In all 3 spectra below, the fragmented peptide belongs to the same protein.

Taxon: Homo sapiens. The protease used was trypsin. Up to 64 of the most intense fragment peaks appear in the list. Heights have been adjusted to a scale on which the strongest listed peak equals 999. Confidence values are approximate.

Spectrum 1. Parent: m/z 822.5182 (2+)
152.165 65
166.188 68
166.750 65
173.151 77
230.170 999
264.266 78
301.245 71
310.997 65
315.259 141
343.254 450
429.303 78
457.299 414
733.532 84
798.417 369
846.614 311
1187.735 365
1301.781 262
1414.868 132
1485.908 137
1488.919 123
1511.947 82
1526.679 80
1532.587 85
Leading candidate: (+229.16)-LNPEDIK(+229.16)K(+229.16) (confidence 0.95)
Peak identities:
tag ion	230.170
a(1)	315.259
b(1)	343.254
a(2)	429.303
b(2)	457.299
y(2)	733.532
b(5)	798.417
y(3)	846.614
y(6)	1187.735
y(7)	1301.781

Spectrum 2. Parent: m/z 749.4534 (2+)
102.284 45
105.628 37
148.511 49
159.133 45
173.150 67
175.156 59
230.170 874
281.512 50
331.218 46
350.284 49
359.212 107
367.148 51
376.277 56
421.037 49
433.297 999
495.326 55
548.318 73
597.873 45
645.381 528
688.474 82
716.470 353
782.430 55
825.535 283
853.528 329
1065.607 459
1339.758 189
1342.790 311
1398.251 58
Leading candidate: (+229.16)-EK(+229.16)HPDGK(+229.16) (confidence 0.99)
Peak identities:
tag ion	230.170
a(1)	331.218
b(1)	359.212
y(1)	376.277
y(2)	433.297
internal K(+229.16)H	495.326
y(3)	548.318
y(4)	645.381
a(2)	688.474
b(2)	716.470
y(5)	782.430
a(3)	825.535
b(3)	853.528
b(5)	1065.607

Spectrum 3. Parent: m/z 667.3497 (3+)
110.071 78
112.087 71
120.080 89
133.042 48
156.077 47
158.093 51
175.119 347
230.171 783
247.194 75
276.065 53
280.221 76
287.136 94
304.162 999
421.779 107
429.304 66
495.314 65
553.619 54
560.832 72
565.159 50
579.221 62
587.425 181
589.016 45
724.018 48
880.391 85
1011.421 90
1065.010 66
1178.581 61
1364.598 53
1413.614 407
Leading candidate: (+229.16)-K(+229.16)PASFMTSIC(+57.02)DER (confidence 0.99)
Peak identities:
imm. R-NH3	112.087
imm. F	120.080
imm. C(cam)	133.042
y(1)-NH3	158.093
y(1)	175.119
tag ion	230.171
internal C(+57.02)D	276.065
y(2)-NH3	287.136
y(2)	304.162
b(4)^2+	421.779
b(5)^2+	495.314
b(6)^2+	560.832
y(4)	579.221
b(1)	587.425
y(7)	880.391
y(8)	1011.421
y(12)	1413.614

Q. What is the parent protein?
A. ATP-citrate synthase (ACLY, P53396).

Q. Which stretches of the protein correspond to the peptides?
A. LNPEDIKK (160-167), EKHPDGK (330-336), KPASFMTSICDER (836-848).

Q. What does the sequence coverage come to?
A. 3% of the protein: 28 of 1101 residues.